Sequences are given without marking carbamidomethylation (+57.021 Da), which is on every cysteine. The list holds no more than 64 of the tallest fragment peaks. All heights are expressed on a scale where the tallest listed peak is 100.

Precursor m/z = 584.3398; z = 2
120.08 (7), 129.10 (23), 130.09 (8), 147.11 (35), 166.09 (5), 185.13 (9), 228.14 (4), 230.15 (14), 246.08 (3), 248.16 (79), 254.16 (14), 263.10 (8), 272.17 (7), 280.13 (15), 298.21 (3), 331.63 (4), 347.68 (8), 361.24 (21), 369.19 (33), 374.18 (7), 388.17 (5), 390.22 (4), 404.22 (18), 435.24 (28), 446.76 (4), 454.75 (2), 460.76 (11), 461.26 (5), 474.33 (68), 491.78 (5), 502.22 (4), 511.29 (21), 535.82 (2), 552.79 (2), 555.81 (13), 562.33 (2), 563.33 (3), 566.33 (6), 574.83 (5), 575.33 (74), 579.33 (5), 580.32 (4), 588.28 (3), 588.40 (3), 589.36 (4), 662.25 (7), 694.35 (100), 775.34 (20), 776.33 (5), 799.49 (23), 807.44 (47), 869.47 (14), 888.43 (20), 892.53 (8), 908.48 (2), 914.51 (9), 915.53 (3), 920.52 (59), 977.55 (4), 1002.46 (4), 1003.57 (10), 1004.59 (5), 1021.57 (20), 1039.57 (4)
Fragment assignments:
147.11,y1 +K
248.16,y2 +T
361.24,y3 +L
474.33,y4 +I
589.36,y5 +D
799.49,y7 +PL
914.51,y8 +D
535.82,y9 2+ +R
254.16,b2 +PR
369.19,b3 +D
579.33,b5 +PL
694.35,b6 +D
347.68,b6 2+
807.44,b7 +I
404.22,b7 2+
920.52,b8 +L
460.76,b8 2+
1021.57,b9 +T
511.29,b9 2+
129.10,y1-H2O
130.09,y1-NH3
230.15,y2-H2O
892.53,a8
Assignment: PRDPLDILTK [0.99]
Modifications: none
Share of listed intensity explained: 65%
Bond coverage: 8 of 9
Precursor neutral mass: 1166.665 Da

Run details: The sample: run type: standard. Note that fragmentation was by HCD. Sample: chemically synthesised peptides.